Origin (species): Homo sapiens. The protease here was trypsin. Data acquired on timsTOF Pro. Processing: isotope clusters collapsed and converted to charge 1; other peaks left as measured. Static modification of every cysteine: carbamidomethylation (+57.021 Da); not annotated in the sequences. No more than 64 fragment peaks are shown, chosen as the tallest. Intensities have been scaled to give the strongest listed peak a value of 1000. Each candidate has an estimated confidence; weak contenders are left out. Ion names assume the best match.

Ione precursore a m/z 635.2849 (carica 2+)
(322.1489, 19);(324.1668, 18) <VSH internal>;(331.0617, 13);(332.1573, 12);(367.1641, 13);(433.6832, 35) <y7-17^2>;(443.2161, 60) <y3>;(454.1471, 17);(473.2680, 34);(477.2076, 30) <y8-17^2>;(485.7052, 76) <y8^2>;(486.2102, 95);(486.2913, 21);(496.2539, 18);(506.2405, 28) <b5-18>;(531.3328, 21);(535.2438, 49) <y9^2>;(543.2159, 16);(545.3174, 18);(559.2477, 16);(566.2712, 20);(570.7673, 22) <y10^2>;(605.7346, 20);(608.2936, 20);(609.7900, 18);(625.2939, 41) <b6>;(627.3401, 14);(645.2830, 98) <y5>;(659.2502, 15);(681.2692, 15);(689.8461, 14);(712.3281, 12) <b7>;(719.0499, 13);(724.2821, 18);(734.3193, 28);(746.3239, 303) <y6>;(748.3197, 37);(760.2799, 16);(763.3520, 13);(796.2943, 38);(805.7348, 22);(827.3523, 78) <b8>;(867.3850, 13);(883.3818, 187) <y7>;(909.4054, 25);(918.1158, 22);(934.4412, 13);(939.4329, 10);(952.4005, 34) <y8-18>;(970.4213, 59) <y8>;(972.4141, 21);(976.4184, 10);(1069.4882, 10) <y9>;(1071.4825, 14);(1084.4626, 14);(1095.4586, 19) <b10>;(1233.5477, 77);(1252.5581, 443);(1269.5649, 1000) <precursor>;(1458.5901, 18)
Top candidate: EAVSHTSDMHR (0.99)
Mods: none
Formula: C50H80N18O19S
Theoretical neutral mass: 1268.5568 Da
Precursor mass error: -1.2 ppm
Bonds covered: 9 of 10
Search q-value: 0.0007
Species: Homo sapiens
Specificity: one end was not made by the enzyme
Order not fixed by the main ion series: M9-H10